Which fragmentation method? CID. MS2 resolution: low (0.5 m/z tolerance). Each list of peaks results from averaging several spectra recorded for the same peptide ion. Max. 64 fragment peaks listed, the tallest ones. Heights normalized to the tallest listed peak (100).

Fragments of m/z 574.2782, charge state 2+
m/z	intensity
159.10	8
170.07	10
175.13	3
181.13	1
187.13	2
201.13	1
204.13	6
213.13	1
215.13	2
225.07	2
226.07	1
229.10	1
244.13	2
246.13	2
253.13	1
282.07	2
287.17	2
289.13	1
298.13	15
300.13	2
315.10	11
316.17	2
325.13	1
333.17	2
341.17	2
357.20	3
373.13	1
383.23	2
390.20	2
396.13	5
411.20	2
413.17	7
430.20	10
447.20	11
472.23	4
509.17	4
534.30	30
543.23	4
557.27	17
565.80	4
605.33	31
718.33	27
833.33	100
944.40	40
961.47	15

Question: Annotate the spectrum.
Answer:
m/z 833.33: y9+
m/z 944.40: y10-NH3+
m/z 605.33: y7+
m/z 534.30: y6+
m/z 718.33: y8+
m/z 961.47: y10+
m/z 298.13: b2-NH3+
m/z 447.20: y5+
m/z 315.10: b2+
m/z 430.20: b3+
m/z 413.17: b3-NH3+
m/z 472.23: y10-H2O++
m/z 543.23: b4+
m/z 175.13: y1+
m/z 390.20: y4+
m/z 246.13: y2+
m/z 333.17: y3+

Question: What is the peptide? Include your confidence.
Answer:
1. WQDLASGGSAR, confident, 99%